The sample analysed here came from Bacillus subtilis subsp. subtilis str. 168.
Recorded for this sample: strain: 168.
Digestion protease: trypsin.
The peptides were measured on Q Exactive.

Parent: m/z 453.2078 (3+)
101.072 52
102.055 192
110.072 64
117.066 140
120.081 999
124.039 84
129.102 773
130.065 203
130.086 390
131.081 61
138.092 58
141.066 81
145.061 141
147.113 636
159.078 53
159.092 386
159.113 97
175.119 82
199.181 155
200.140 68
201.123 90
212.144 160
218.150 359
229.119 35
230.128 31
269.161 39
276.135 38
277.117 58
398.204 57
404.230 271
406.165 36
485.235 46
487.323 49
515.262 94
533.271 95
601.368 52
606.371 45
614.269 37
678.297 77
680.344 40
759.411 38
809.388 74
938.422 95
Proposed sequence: SGM[Oxidation]KEEFEWAK - confident, 99%
Modified residues: oxidation on M3 | Chemical formula: C60H88N14O20S | Calculated monoisotopic mass: 1356.6020 Da | Precursor error: -0.3 ppm | Matched intensity: 75% | Backbone bonds with an ion: 8 of 10 | Protein: Agmatinase (speB, P70999) | Taxon: Bacillus subtilis | Precursor neutral mass: 1356.602 Da | Stretches of unproven order: S1-G2, M3-K4
Identified fragments: immonium E = 102.055; a2 = 117.066; immonium F = 120.081; y1-H2O = 129.102; y1-NH3 = 130.086; b2 = 145.061; y1 = 147.113; immonium W = 159.092; y2-H2O = 200.140; y2-NH3 = 201.123; y2 = 218.150; internal EF = 277.117; y3 = 404.230; b5-CH4SO = 485.235; y4-H2O = 515.262; y4 = 533.271; y5 = 680.344; y6 = 809.388; y7 = 938.422